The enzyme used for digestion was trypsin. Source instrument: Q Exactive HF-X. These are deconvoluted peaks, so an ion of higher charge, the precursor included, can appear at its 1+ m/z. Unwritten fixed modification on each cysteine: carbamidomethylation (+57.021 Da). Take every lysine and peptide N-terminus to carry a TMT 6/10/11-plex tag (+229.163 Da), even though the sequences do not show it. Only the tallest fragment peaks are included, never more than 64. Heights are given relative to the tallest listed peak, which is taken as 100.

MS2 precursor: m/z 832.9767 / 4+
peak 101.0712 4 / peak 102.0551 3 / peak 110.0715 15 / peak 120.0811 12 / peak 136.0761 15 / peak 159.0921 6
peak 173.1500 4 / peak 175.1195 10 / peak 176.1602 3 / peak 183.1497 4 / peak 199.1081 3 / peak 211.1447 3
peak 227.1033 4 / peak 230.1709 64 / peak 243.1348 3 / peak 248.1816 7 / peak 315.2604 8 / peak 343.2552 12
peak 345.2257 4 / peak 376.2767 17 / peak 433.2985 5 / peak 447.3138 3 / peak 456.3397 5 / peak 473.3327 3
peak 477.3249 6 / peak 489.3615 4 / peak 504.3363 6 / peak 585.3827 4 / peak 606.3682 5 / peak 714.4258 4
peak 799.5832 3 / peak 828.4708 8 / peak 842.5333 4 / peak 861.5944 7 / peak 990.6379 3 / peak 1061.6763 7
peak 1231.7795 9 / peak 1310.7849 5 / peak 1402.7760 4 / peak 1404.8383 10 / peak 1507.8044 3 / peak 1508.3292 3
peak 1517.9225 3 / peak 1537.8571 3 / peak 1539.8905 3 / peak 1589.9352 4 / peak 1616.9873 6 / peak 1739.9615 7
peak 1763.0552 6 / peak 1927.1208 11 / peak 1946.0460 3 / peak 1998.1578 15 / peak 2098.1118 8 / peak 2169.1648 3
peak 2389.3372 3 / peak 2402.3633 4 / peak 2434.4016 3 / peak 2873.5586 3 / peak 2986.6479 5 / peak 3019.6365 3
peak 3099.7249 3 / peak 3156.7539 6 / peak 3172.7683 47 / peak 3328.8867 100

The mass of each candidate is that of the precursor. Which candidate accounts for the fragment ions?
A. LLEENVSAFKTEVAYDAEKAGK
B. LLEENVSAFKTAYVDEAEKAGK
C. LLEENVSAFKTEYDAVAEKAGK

Answer: C

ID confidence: confident
Interpreted peaks:
| m/z | ion |
|---|---|
| 102.0551 | E immonium |
| 120.0811 | F immonium |
| 136.0761 | Y immonium |
| 230.1709 | whole tag |
| 315.2604 | a1 |
| 343.2552 | b1 |
| 376.2767 | y1 |
| 433.2985 | y2 |
| 456.3397 | b2 |
| 504.3363 | y3 |
| 585.3827 | b3 |
| 714.4258 | b4 |
| 828.4708 | b5 |
| 861.5944 | y4 |
| 990.6379 | y5 |
| 1061.6763 | y6 |
| 1231.7795 | y8 |
| 1589.9352 | b10 |
| 1739.9615 | y12 |
| 2098.1118 | b14 |
| 2169.1648 | b15 |
| 2402.3633 | y16 |
| 2873.5586 | y20 |
| 2986.6479 | y21 |
| 3328.8867 | prec |